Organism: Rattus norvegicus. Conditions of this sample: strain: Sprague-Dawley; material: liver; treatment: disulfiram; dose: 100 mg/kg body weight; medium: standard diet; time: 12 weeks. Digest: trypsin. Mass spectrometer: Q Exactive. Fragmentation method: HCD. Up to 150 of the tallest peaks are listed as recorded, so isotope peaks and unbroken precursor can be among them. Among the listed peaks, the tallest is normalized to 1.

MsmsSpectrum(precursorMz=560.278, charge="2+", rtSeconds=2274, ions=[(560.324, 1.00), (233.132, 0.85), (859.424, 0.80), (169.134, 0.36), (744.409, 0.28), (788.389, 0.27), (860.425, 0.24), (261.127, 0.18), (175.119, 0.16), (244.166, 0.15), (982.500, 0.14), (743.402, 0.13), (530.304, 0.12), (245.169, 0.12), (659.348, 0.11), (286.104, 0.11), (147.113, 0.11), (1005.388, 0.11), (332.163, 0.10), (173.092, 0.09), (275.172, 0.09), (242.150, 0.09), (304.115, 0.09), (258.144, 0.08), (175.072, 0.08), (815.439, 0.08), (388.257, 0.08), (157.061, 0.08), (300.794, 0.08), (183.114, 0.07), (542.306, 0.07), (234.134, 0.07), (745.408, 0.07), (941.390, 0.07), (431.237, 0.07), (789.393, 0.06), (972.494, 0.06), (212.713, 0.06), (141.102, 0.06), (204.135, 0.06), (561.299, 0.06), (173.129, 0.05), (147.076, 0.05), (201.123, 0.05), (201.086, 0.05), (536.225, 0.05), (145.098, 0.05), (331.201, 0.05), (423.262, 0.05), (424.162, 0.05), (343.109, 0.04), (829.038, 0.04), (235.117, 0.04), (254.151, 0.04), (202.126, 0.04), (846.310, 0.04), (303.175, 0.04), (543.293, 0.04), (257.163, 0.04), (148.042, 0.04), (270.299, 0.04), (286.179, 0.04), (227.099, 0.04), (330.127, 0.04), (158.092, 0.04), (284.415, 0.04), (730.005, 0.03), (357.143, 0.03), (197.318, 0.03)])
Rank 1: M[+15.9949]IAEEVQQR
Probability: 99%
Alternative assignments: none close
Mods: oxidation on M1 | Chemical formula: C45H78N14O17S | Calculated mass: 1118.5390 Da | Matched intensity: 41% | Backbone bonds with an ion: 7 of 8 | Taxon: Rattus norvegicus | Neutral mass: 1118.541 Da | Residues the ladder does not order: M1-I2
Peak annotations:
y1-17: 158.092
int(AE-28): 173.092
y1: 175.119
int(AE): 201.086
a2: 233.132
a2 isotope: 234.134
b2: 261.127
y2: 303.175
int(AEE): 330.127
b3: 332.163
y3: 431.237
y4: 530.304
y5: 659.348
y6: 788.389
y6 isotope: 789.393
y7: 859.424
y7 isotope: 860.425